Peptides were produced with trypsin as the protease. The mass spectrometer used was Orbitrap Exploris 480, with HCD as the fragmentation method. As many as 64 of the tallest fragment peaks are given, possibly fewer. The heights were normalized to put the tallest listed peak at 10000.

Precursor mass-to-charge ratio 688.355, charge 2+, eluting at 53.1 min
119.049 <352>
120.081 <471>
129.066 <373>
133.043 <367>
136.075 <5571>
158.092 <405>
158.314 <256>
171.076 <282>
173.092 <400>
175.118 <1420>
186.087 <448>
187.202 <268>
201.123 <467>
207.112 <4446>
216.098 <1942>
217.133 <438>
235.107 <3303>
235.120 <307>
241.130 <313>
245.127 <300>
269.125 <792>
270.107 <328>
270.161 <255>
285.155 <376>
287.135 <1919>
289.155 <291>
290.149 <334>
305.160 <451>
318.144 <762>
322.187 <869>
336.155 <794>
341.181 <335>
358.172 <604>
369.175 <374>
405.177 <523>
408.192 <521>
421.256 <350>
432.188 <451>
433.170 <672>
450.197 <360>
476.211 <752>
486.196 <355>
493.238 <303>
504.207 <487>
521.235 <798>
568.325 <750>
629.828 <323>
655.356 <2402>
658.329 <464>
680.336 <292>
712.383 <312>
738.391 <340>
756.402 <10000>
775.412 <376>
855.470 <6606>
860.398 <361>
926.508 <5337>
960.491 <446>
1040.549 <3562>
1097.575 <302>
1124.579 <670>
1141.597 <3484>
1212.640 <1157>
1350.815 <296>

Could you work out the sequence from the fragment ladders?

Precursor at m/z 688.355 and 2+, hence neutral mass 1374.695 Da.

y series, C-terminal residue first, counted from water plus a proton (19.018):
y1 175.118: +156.100 = R
y2 322.187: +147.069 = F
y3 421.256: +99.069 = V
y4 568.325: +147.069 = F
y5 655.356: +87.031 = S
y6 756.402: +101.046 = T
y7 855.470: +99.068 = V
y8 926.508: +71.038 = A
y9 1040.549: +114.041 = N
y10 1141.597: +101.048 = T
y11 1212.640: +71.043 = A
From the last y ion to the whole peptide (MH+): 163.06 = Y

b ions: N-terminus first, starting mass one proton (1.007):
b2 235.107: +234.100 = a gap (could be A + Y, or F + S, or H + P, in either order)
b3 336.155: +101.048 = T
b4 450.197: +114.042 = N
b5 521.235: +71.038 = A

Answer: the peptide is YATNAVTSFVFR, with calculated mass 1374.693 Da.

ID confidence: 99%
Peaks accounted for:
y1	175.118
y2	322.187
y3	421.256
y4	568.325
y5	655.356
y6	756.402
y7	855.470
y8	926.508
y9	1040.549
y10	1141.597
y11	1212.640
b2	235.107
b3	336.155
b4	450.197
b5	521.235
y1-NH3	158.092
y2-NH3	305.160
y6-H2O	738.391
y10-NH3	1124.579
b3-H2O	318.144
b4-H2O	432.188
b4-NH3	433.170
b5-NH3	504.207
a2	207.112
a5	493.238
int AT	173.092
int NA	186.087
int VT	201.123
int TN	216.098
int ATN-H2O	269.125
int NAV	285.155
int ATN	287.135
int ATNA	358.172
imm(F)	120.081
imm(Y)	136.075